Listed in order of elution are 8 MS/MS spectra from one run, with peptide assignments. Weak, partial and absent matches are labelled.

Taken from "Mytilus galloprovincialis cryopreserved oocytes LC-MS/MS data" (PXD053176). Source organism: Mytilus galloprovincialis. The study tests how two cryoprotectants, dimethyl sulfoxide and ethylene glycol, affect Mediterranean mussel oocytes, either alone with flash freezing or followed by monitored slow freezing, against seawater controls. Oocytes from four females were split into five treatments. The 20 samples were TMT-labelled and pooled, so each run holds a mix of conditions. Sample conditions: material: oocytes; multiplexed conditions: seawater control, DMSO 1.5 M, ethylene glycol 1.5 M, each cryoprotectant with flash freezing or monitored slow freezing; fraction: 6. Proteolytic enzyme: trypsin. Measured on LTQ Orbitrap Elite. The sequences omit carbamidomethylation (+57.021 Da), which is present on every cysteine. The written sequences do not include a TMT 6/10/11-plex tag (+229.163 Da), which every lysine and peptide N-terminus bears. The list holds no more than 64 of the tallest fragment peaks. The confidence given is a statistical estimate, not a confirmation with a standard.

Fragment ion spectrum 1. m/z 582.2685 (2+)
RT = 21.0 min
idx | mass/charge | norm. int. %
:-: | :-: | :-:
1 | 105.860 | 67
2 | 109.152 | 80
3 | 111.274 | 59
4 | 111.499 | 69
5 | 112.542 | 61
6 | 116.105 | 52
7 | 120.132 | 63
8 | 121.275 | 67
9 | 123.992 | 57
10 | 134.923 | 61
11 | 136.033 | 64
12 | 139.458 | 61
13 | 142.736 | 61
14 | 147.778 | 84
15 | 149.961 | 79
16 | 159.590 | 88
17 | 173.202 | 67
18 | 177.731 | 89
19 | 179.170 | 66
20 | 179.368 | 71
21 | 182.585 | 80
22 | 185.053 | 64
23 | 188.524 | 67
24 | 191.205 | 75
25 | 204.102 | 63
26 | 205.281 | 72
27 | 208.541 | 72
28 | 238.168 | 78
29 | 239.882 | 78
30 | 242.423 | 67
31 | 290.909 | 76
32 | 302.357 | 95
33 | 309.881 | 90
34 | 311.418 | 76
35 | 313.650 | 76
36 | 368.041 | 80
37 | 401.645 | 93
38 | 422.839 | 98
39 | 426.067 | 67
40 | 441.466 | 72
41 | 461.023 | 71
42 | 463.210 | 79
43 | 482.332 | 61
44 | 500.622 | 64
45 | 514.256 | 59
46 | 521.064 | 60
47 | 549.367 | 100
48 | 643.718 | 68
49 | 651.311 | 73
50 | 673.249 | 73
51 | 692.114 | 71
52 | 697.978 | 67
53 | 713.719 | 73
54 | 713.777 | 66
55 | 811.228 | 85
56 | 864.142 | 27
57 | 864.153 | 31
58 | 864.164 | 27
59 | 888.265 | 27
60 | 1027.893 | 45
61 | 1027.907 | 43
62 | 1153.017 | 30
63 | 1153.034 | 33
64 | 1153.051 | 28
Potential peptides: unknown
Neutral mass: 1162.522 Da

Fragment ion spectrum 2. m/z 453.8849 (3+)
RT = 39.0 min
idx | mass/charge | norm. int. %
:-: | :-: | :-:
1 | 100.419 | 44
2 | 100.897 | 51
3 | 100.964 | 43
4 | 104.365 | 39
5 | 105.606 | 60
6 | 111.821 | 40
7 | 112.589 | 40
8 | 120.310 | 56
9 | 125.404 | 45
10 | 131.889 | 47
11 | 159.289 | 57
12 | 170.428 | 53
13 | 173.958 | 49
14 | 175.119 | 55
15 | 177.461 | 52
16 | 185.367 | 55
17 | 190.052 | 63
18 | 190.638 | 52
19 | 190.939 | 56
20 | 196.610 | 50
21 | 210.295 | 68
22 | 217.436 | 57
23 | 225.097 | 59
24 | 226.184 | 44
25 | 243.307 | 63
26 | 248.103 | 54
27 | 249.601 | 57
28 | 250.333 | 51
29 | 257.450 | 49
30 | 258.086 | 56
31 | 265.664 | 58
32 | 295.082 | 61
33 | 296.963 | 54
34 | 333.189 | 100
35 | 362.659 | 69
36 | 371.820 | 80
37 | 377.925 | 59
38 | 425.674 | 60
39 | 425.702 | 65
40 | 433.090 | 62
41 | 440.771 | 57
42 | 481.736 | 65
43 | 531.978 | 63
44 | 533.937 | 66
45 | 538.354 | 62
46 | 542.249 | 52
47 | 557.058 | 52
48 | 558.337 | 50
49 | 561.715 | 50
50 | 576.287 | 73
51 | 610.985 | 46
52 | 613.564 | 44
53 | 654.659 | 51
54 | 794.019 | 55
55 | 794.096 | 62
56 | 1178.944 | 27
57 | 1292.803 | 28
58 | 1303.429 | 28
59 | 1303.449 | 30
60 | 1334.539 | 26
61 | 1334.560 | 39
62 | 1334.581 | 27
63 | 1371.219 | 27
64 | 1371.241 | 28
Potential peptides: no confident match
Neutral mass: 1358.633 Da

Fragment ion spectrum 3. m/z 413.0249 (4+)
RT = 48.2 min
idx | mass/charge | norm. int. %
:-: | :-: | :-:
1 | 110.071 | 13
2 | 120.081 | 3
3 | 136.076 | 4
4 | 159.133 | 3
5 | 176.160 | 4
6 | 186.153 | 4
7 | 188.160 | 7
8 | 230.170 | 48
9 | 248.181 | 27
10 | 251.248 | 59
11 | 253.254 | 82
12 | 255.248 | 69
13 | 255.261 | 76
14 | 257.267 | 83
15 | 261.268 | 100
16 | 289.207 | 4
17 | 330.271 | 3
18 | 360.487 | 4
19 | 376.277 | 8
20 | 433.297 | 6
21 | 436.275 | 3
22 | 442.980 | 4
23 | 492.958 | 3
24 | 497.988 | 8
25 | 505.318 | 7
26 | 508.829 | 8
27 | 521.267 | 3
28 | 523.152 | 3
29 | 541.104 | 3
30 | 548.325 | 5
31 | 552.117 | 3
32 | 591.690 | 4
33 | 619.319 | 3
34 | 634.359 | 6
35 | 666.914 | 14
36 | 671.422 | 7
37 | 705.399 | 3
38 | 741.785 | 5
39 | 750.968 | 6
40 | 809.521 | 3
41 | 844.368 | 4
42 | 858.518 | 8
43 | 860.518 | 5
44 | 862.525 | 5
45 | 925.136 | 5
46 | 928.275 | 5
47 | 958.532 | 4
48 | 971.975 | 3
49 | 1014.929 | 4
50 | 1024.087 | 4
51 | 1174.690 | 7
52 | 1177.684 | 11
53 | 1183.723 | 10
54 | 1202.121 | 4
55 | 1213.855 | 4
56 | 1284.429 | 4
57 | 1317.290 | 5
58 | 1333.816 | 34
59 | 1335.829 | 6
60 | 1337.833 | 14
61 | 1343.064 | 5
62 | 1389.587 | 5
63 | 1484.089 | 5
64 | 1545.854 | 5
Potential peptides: not identified
Neutral mass: 1648.070 Da

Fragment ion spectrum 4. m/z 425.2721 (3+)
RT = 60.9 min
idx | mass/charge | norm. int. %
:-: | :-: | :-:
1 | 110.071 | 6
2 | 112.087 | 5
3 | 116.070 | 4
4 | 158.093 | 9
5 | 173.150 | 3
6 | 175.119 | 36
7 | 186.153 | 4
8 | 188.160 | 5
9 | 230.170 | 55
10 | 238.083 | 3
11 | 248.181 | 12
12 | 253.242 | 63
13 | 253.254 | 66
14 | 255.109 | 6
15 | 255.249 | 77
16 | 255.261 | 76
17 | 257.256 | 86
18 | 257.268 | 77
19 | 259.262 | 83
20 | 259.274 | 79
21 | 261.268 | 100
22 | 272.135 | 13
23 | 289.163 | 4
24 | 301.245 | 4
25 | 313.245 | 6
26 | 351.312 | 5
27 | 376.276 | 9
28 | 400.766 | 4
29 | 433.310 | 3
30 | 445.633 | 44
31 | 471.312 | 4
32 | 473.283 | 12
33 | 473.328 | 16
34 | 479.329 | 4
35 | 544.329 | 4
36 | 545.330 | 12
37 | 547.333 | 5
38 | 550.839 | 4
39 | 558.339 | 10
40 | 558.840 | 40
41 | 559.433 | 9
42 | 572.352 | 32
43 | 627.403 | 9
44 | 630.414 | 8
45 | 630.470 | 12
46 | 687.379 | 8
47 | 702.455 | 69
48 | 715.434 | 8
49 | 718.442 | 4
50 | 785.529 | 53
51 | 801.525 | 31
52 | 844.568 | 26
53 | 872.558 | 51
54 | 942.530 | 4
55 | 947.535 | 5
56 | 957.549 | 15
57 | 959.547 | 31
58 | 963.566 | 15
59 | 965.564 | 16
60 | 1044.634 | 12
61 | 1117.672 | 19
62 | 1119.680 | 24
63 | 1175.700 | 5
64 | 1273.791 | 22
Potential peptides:
- KDVAINR: 95%
Mods: only the fixed ones; Formula: C50[13C]8H102N14[15N]2O15; Matched intensity: 23%; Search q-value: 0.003; Neutral mass: 1272.794 Da
Assigned peaks: 702.46 b(2); 230.17 tag ion; 872.56 b(4); 175.12 y(1); 572.35 y(5); 801.53 b(3); 844.57 a(4); 272.14 y(2)-NH3; 473.28 y(4); 559.43 a(1); 158.09 y(1)-NH3; 687.38 y(6); 112.09 immonium R-NH3; 289.16 y(2)

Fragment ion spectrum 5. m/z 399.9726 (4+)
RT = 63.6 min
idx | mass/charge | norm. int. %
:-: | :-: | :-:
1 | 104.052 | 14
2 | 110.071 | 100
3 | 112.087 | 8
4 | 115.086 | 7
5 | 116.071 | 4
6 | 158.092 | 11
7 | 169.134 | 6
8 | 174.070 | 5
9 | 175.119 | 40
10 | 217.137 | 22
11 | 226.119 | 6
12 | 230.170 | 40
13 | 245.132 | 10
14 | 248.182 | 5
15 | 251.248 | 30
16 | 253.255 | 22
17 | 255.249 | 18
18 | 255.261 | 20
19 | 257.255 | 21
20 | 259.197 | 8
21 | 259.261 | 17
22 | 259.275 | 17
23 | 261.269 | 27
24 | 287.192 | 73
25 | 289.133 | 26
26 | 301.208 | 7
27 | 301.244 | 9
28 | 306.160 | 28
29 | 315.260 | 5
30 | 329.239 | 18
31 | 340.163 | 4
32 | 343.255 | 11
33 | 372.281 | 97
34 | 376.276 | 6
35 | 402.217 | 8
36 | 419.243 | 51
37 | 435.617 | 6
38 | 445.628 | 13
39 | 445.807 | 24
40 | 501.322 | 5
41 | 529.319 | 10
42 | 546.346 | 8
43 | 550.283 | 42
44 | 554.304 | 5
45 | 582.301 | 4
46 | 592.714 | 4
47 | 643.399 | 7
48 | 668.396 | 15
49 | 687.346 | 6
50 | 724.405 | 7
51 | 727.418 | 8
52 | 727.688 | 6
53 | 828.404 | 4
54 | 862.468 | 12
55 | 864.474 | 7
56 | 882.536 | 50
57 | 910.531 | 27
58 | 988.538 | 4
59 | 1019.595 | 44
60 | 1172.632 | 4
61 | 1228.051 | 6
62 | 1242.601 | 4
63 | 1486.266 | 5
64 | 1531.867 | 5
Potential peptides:
- VAERPQHMLMR: 98%
Mods: only the fixed ones; Formula: C65[13C]4H118N21[15N]O17S2; Matched intensity: 56%; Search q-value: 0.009; Neutral mass: 1595.861 Da
Assigned peaks: 110.07 immonium H; 372.28 a(2); 419.24 y(3); 882.54 a(6); 550.28 y(4); 230.17 tag ion; 175.12 y(1); 306.16 y(2); 910.53 b(6); 289.13 y(2)-NH3; 217.14 int. ML-CO; 329.24 b(1); 668.40 b(4)-NH3; 104.05 immonium M; 158.09 y(1)-NH3; 245.13 int. ML; 529.32 b(3); 301.24 a(1); 402.22 y(3)-NH3; 112.09 immonium R-NH3; 687.35 y(5); 226.12 int. PQ; 501.32 a(3)

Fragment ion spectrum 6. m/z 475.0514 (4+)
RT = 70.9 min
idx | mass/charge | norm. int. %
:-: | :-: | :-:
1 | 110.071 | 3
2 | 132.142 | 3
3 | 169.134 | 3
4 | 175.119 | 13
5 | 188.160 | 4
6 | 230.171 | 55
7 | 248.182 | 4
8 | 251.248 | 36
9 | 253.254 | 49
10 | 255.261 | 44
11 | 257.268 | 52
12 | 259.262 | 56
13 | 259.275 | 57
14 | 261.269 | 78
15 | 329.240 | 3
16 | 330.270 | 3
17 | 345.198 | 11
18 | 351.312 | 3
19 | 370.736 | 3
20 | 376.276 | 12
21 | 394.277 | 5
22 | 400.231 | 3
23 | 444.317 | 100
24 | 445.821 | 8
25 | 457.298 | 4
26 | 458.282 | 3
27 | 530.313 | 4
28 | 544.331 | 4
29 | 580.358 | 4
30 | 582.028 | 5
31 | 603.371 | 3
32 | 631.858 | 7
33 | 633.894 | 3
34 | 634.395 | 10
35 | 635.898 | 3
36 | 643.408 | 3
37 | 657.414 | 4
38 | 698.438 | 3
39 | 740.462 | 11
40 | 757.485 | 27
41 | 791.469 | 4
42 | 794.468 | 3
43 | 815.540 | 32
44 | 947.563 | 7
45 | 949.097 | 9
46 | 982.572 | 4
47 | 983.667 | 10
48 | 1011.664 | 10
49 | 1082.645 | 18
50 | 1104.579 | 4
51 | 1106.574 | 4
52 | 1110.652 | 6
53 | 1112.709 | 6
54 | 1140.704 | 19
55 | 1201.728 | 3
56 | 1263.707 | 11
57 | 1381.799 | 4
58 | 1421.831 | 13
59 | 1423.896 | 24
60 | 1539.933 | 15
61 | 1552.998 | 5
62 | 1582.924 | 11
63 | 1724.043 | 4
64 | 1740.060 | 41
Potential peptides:
- DLKPVEPQRK: 85%
- another sequence or form: 15%
Mods: only the fixed ones; Formula: C77[13C]12H152N19[15N]3O22; Matched intensity: 24%; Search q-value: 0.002; Neutral mass: 1896.176 Da
Assigned peaks: 230.17 tag ion; 815.54 b(3); 757.49 y(4); 1140.70 b(6); 1082.65 y(7); 376.28 y(1); 345.20 b(1); 740.46 y(4)-NH3; 983.67 a(5); 1011.66 b(5); 949.10 precursor^2; 1112.71 a(6); 1553.00 y(9); 370.74 y(4)-NH3^2; 458.28 b(2); 643.41 y(3)-NH3

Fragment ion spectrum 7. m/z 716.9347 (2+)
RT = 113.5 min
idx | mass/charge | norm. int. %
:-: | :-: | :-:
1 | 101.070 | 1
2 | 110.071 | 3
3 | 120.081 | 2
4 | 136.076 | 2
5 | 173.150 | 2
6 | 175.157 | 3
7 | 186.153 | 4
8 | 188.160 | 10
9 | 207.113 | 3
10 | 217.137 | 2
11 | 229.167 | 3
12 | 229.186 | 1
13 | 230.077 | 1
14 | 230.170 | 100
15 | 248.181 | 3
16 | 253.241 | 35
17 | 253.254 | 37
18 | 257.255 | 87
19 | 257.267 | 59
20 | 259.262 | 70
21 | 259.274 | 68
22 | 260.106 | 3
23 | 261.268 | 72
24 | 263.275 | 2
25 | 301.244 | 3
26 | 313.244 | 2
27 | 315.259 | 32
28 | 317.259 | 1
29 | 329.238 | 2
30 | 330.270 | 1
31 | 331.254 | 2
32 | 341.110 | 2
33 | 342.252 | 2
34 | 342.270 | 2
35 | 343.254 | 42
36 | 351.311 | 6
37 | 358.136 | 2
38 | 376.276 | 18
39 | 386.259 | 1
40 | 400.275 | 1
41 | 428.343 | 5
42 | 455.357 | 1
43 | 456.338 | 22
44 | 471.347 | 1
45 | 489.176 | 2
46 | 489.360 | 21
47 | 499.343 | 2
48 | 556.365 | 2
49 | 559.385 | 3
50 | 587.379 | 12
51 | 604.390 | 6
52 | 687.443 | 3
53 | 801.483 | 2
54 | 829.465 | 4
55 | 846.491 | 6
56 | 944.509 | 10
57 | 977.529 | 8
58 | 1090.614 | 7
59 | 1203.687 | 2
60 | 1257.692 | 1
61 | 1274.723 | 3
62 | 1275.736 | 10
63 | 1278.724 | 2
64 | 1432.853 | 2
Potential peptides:
- IIMQNDLK: 80%
- another sequence or form: 20%
Neutral mass: 1431.855 Da
Assigned peaks: 230.17 tag ion; 343.25 b(1); 315.26 a(1); 456.34 b(2); 489.36 y(2); 376.28 y(1); 587.38 b(3); 944.51 b(6); 977.53 y(6); 1090.61 y(7); 604.39 y(3); 846.49 y(5); 428.34 a(2); 559.39 a(3); 1432.85 precursor; 358.14 int. QND; 489.18 int. MQND; 471.35 y(2)-H2O; 101.07 immonium Q

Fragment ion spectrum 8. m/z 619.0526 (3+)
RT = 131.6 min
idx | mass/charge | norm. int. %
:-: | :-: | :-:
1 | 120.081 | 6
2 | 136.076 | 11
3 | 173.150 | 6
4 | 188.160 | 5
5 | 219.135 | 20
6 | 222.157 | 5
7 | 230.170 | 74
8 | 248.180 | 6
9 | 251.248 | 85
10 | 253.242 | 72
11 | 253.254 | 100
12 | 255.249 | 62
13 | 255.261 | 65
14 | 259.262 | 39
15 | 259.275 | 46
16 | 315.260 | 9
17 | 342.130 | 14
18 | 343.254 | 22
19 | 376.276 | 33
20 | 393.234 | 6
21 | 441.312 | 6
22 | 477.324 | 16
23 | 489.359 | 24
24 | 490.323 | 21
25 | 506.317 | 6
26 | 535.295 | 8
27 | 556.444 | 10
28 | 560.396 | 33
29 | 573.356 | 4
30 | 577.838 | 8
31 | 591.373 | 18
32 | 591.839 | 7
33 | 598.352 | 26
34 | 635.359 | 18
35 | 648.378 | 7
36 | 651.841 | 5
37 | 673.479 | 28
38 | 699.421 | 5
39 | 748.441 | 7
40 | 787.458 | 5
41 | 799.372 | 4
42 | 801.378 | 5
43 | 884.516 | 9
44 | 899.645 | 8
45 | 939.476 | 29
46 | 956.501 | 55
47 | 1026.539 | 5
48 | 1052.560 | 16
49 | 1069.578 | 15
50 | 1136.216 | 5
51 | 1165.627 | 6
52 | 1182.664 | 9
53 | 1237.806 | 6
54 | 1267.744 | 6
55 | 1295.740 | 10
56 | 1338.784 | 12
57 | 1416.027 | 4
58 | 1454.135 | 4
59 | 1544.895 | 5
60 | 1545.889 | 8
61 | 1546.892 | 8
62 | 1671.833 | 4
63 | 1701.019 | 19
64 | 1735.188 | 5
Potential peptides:
- IYPTIDLHIALK: 65%
- IYPTIDHLIALK: 10%
- another sequence or form: 25%
The peaks leave doubt about the order of one residue pair.
Neutral mass: 1854.136 Da
Assigned peaks for the first candidate: 230.17 tag ion; 376.28 y(1); 560.40 y(3); 673.48 y(4); 489.36 y(2); 343.25 b(1); 136.08 immonium Y; 1182.66 b(8); 315.26 a(1); 648.38 b(9)^2; 591.84 b(8)^2; 748.44 y(11)-NH3^2; 506.32 b(2)